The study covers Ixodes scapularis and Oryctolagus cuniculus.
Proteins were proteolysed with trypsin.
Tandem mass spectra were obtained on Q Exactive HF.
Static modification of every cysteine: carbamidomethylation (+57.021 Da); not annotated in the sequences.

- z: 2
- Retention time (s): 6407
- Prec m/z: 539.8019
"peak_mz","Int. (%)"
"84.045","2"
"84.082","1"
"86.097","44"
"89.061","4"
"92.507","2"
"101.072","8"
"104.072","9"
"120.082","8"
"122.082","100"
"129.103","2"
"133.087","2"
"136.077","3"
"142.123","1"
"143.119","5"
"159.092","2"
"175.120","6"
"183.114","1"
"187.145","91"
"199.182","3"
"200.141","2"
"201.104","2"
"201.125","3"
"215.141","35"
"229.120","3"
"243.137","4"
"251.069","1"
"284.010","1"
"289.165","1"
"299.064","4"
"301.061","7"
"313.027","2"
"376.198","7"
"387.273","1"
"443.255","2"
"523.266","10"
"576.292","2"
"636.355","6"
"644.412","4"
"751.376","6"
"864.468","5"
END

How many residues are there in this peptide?
Its length is 9 residues.

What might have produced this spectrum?
TLLDLFSNR, 99%

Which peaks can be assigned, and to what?
- Imm-L/I, 86.10
- Imm-F, 120.08
- y1, 175.12
- a2, 187.15
- LD-CO internal, 201.13
- b2, 215.14
- LD internal, 229.12
- y2, 289.17
- y3, 376.20
- b4, 443.26
- y4, 523.27
- y5, 636.36
- y6, 751.38
- y7, 864.47

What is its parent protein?
Secreted protein, putative (8040464, B7QFG5, Ixodes scapularis), residues 450 to 458.